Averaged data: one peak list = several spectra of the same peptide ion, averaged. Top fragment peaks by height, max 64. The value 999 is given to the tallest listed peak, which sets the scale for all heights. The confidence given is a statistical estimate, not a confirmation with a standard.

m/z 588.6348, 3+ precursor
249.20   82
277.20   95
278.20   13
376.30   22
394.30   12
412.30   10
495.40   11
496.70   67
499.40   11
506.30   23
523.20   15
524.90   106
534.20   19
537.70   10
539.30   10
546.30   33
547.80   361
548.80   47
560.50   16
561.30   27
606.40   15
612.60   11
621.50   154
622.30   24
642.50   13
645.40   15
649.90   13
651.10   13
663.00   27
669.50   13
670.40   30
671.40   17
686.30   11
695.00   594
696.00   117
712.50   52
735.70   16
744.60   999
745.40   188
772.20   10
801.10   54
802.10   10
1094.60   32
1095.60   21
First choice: YLVFM[Oxidation]PGASHVGVSQR
Conf.: near certain
Formula: C79H122N22O22S | Theoretical neutral mass: 1762.8825 Da | Intensity explained: 75%
Labelled peaks:
ion	m/z
a2	249.20
b2	277.20
b3	376.30
y14^3+	496.70
b4-NH3	506.30
y5	546.30
y11^2+	547.80
y12^2+	621.50
b5	670.40
b5 isotope	671.40
y13^2+	695.00
y14^2+	744.60
y15^2+	801.10
y11	1094.60
y11 isotope	1095.60

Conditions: Sample from Escherichia coli. The experiment used CID for fragmentation. MS2 resolution: low (0.5 m/z tolerance).